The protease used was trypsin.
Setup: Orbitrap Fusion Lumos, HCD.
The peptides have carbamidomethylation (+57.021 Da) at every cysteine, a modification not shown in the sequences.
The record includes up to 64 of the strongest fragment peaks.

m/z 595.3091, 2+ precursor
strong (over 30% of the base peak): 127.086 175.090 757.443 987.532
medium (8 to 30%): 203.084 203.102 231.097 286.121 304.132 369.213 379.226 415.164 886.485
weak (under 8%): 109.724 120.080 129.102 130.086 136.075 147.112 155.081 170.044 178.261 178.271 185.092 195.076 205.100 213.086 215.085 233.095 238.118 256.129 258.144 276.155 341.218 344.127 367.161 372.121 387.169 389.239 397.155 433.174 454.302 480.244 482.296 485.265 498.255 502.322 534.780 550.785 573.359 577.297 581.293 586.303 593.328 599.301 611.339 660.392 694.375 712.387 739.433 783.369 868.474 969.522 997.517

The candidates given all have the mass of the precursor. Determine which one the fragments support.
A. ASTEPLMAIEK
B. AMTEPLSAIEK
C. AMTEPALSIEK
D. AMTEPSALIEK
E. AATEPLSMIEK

D fits best. The matched b and y ions number 4 for A, 11 for B, 11 for C, 13 for D and 3 for E.

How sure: 99%
Interpreted peaks: 129.102 = y1-18, 130.086 = y1-17, 147.112 = y1, 175.090 = a2, 185.092 = internal PS, 203.084 = b2, 203.102 = internal TE-28, 205.100 = internal MT-28, 213.086 = internal TE-18, 215.085 = internal MT-18, 231.097 = internal TE, 233.095 = internal MT, 238.118 = internal PSA-18, 256.129 = internal PSA, 258.144 = y2-18, 276.155 = y2, 286.121 = b3-18, 304.132 = b3, 369.213 = internal PSAL, 379.226 = y7^2, 389.239 = y3, 415.164 = b4-18, 433.174 = b4, 482.296 = internal PSALI, 485.265 = y9-18^2, 502.322 = y4, 550.785 = y10-18^2, 573.359 = y5, 586.303 = p-18^2, 611.339 = internal PSALIE, 660.392 = y6, 739.433 = y7-18, 757.443 = y7, 783.369 = b8-18, 868.474 = y8-18, 886.485 = y8, 969.522 = y9-18, 987.532 = y9